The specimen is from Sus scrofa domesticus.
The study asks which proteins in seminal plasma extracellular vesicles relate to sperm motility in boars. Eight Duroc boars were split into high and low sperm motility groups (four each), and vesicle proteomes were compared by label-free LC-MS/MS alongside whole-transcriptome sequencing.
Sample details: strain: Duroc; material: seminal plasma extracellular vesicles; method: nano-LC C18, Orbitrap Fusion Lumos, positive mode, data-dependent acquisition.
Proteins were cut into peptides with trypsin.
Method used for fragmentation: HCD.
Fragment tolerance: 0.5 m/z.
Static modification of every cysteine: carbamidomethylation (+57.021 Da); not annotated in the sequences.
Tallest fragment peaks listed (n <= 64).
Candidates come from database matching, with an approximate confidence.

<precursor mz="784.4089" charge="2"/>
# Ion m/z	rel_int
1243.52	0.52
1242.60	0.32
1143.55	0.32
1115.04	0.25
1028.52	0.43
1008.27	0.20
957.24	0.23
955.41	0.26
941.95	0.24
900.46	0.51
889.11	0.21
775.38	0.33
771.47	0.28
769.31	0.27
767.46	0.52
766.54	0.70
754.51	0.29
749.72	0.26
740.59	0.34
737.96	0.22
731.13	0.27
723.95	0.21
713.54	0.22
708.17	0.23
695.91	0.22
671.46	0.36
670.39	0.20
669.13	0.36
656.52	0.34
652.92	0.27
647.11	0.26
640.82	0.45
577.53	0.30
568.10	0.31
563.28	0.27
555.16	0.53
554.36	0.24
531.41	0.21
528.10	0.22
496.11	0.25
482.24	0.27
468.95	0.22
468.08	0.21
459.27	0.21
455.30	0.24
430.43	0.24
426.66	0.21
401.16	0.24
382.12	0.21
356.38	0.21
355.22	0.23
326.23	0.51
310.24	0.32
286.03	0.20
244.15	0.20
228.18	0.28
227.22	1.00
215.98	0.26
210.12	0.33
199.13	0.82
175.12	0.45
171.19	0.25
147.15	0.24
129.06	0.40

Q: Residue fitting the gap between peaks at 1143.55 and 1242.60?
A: Observed difference: 99.05. Matching residue: valine (V). Residue mass: 99.07.

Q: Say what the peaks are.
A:
147.15 → y1
310.24 → y2
555.16 → y4
670.39 → y5
771.47 → y6
900.46 → y7
1028.52 → y8
1143.55 → y9
1242.60 → y10
671.46 → y11++
227.22 → b2
326.23 → b3
129.06 → y1-H2O
199.13 → a2
775.38 → parent-H2O++

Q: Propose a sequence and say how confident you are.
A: LLVVDKETDNMYK
Confidence: confident, 99%
Other candidates: none found

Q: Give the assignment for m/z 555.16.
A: The peak at m/z 555.16 is assigned to y4, which represents the last 4 residues (NMYK), charge 1+.